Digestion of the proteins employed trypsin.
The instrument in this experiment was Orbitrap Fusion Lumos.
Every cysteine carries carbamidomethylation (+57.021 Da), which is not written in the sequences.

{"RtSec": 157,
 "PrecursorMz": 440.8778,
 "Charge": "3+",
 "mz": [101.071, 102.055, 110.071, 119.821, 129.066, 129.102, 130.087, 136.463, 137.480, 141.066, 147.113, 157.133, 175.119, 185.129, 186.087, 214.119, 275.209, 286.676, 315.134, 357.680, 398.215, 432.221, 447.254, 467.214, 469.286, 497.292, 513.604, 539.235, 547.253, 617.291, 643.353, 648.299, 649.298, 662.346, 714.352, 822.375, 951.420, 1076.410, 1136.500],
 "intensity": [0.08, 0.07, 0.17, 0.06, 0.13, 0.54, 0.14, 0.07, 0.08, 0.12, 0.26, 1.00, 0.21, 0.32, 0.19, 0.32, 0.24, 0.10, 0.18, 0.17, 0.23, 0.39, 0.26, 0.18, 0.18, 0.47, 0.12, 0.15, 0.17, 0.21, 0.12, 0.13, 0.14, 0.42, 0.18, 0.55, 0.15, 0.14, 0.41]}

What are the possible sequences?
ALANECSQGDKK 0.99

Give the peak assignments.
{"101.071": "immonium Q", "102.055": "immonium E", "129.102": "y1-H2O+", "130.087": "y1-NH3+", "147.113": "y1+", "157.133": "a2+", "185.129": "b2+", "186.087": "internal AN", "275.209": "y2+", "447.254": "y4+", "467.214": "y8-H2O++", "662.346": "y6+", "822.375": "y7+", "951.420": "y8+", "1136.500": "y10+"}

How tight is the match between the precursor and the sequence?
Calc. m/z 440.8786, error -1.8 ppm.

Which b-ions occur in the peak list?
b2.

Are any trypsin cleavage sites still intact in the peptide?
1 (after K11).

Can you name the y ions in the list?
y1, y2, y4, y6, y7, y8 and y10.